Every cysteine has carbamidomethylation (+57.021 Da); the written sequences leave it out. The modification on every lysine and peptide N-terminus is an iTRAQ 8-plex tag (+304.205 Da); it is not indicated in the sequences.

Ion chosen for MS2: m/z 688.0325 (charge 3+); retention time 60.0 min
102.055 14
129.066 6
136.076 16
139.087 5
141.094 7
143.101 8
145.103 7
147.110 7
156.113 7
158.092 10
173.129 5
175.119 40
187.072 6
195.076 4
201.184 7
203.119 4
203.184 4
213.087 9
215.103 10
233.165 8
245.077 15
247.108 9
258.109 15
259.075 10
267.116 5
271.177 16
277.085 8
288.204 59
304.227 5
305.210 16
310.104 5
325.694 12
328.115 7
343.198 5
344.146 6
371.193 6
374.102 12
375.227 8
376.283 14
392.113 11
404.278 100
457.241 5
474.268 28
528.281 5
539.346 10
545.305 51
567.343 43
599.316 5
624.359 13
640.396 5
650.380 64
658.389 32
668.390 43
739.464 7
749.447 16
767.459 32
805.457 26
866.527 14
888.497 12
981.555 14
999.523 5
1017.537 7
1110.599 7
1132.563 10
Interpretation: VYTVVDEM[+15.9949]FLAGEIR - 99%
Modified residues: oxidation on M8
Precursor mass error: -0.1 ppm
Intensity explained: 84%
Bond coverage: 13 of 14
Observed mass: 2061.076 Da
Labelled peaks:
102.055 14 imm(E)
129.066 6 int. AG
136.076 16 imm(Y)
139.087 5 n/a
141.094 7 n/a
143.101 8 n/a
145.103 7 n/a
147.110 7 n/a
156.113 7 n/a
158.092 10 y1-NH3
173.129 5 n/a
175.119 40 y1
187.072 6 int. GE
195.076 4 n/a
201.184 7 n/a
203.119 4 n/a
203.184 4 n/a
213.087 9 n/a
215.103 10 int. VD
233.165 8 n/a
245.077 15 int. DE
247.108 9 n/a
258.109 15 int. AGE
259.075 10 int. EM[+15.9949]-H2O
267.116 5 n/a
271.177 16 y2-NH3
277.085 8 int. EM[+15.9949]
288.204 59 y2
304.227 5 n/a
305.210 16 intact tag
310.104 5 n/a
325.694 12 n/a
328.115 7 n/a
343.198 5 n/a
344.146 6 int. VDE
371.193 6 int. LAGE
374.102 12 int. DEM[+15.9949]-H2O
375.227 8 n/a
376.283 14 a1
392.113 11 int. DEM[+15.9949]
404.278 100 b1
457.241 5 y4-NH3
474.268 28 y4
528.281 5 y5-NH3
539.346 10 a2
545.305 51 y5
567.343 43 b2
599.316 5 n/a
624.359 13 n/a
640.396 5 a3
650.380 64 b3-H2O
658.389 32 y6
668.390 43 b3
739.464 7 a4
749.447 16 b4-H2O
767.459 32 b4
805.457 26 y7
866.527 14 b5
888.497 12 y8-CH4SO
981.555 14 b6
999.523 5 n/a
1017.537 7 y9-CH4SO
1110.599 7 b7
1132.563 10 y10-CH4SO

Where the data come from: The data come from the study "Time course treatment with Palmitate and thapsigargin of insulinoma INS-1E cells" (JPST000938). The sample is from Rattus rattus. Experimental condition: material: INS-1E insulinoma cells; strain: INS-1E. Digest: trypsin. Acquisition: HCD on LTQ Orbitrap Velos.